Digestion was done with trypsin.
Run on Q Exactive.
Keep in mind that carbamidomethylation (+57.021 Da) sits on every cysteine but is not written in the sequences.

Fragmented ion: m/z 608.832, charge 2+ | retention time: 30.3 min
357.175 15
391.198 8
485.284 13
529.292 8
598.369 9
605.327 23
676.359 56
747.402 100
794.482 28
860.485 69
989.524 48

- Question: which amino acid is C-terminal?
  It is arginine (R).

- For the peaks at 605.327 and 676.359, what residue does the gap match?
  The difference is 71.032, which corresponds to alanine (A), residue mass 71.037.

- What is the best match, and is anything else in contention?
  AGVELAATISER (almost certain)

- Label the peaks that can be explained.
  357.175 → b4
391.198 → y3
605.327 → y5
676.359 → y6
747.402 → y7
860.485 → y8
989.524 → y9